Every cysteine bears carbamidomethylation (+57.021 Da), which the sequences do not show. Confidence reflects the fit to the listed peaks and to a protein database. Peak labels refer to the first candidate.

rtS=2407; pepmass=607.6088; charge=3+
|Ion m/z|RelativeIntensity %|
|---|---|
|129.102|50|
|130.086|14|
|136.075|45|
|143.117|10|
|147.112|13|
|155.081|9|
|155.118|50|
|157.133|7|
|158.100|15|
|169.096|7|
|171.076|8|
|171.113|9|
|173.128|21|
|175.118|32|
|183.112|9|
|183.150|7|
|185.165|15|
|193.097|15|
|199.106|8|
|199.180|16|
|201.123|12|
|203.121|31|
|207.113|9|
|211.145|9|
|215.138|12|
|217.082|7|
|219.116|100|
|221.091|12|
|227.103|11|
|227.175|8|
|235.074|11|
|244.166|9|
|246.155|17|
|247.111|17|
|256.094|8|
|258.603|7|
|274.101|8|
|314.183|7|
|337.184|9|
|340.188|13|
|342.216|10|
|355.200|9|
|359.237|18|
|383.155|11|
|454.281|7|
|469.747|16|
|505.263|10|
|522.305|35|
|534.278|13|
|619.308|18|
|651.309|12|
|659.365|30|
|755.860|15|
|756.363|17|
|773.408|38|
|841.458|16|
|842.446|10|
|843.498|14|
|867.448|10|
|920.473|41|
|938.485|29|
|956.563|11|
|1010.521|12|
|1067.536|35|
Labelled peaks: 136.075 is imm Y | 175.118 is y1 | 183.112 is b2-CH4SO | 219.116 is a2 | 246.155 is y2 | 247.111 is b2 | 256.094 is int SGE-H2O | 274.101 is int SGE | 342.216 is y3-NH3 | 359.237 is y3 | 522.305 is y4 | 534.278 is y8++ | 619.308 is y10-CH4SO++ | 651.309 is y10++ | 659.365 is y5 | 773.408 is y6 | 920.473 is y7 | 1067.536 is y8
Best match: M[+15.9949]VSGESM[+15.9949]FFNHYIAR (confident)
Molecular formula: C80H117N21O24S2 | Monoisotopic mass: 1819.8022 Da | Precursor error: +1.3 ppm | Backbone bonds with an ion: 10 of 14 | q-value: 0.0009 | From protein: TIGR00266 family protein (HMP0721_0208, E6MDX5) | Protein positions: 53-67 | Neutral mass: 1819.805 Da | Stretches of unproven order: M1-V2, S3-E5, S6-M7

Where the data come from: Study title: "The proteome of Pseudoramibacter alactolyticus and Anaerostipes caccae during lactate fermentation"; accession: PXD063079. The study's record names Anaerostipes caccae and Pseudoramibacter alactolyticus. The sample: material: cells; time: mid-exponential phase. The protease used was trypsin. Fragmentation: HCD; instrument: Q Exactive.